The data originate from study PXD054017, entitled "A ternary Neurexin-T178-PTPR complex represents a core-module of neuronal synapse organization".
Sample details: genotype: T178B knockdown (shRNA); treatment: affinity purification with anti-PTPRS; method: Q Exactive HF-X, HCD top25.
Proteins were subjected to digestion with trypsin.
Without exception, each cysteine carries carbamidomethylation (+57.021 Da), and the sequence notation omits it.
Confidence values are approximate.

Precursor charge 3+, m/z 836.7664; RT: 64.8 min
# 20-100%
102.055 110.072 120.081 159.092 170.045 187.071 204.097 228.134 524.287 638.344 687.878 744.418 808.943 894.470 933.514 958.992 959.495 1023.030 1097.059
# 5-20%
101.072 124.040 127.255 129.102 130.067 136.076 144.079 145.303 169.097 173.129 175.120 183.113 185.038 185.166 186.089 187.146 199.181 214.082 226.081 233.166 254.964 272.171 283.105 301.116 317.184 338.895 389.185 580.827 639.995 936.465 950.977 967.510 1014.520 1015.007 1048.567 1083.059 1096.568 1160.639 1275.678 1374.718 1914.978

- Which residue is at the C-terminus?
  A, that is, alanine.

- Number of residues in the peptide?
  22 residues.

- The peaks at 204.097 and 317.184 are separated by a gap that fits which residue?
  The gap comes to 113.087. The residue that fits is leucine or isoleucine (L/I), residue mass 113.084.

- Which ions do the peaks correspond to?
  {"101.072": "imm(Q)", "102.055": "imm(E)", "110.072": "imm(H)", "120.081": "imm(F)", "186.089": "y2-H2O", "187.071": "y2-NH3", "204.097": "y2", "228.134": "QV internal", "317.184": "y3", "524.287": "b9++", "580.827": "b10++", "638.344": "b11++", "687.878": "b12++", "744.418": "b13++", "808.943": "b14++", "894.470": "b16++", "933.514": "b8", "958.992": "b17++", "1014.520": "b18-NH3++", "1023.030": "b18++", "1096.568": "b19++", "1160.639": "b10", "1275.678": "b11"}

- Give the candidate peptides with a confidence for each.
  * IQVRLGEHNIDVLEGNEQFINA (confidence 0.99)

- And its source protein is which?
  Trypsin (P00761, Sus scrofa), residues 54 to 75.

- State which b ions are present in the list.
  b8, b9, b10, b11, b12, b13, b14, b16, b17, b18 and b19.

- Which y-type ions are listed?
  y2 and y3.

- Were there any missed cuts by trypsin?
  The sequence shows 1: after R4.